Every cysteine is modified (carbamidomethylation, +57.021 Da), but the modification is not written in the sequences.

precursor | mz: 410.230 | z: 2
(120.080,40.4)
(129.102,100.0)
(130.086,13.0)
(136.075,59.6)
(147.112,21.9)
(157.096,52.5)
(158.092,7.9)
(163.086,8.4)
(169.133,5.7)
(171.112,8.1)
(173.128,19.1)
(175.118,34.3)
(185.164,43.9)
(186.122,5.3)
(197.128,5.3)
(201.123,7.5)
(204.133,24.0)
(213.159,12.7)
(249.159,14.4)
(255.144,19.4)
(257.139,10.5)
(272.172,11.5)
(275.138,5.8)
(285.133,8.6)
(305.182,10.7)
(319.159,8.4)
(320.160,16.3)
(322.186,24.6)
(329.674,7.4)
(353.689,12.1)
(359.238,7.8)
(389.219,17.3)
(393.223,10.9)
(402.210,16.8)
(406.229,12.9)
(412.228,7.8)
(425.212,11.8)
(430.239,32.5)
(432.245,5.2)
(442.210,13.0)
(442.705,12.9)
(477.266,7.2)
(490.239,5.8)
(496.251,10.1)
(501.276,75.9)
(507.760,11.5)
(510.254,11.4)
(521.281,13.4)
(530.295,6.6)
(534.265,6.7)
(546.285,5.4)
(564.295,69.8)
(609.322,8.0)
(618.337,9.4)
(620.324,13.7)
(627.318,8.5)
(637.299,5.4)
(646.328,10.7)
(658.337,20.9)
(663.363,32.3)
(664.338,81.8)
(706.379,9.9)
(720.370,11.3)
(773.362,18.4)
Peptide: [+43.0058]-LVSATTGK (99%)
Formula: C34H62N10O13
Monoisotopic mass: 818.4498 Da
Share of listed intensity explained: 29%
Backbone bonds with an ion: 7 of 7
Species: Homo sapiens
Observed mass: 818.445 Da
Residues the ladder does not order: none
Peak assignments: [(129.102, "a1+"), (130.086, "y1-NH3+"), (147.112, "y1+"), (157.096, "b1+"), (186.122, "y2-H2O+"), (204.133, "y2+"), (305.182, "y3+"), (406.229, "y4+"), (477.266, "y5+"), (546.285, "y6-H2O+"), (564.295, "y6+"), (663.363, "y7+")]

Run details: Source organism: Homo sapiens. Sample details: run type: fraction series; strain: HEK293; material: cells; dose: 1 mg peptide; fraction: 04. Enzyme used for proteolysis: trypsin. Ions fragmented via HCD.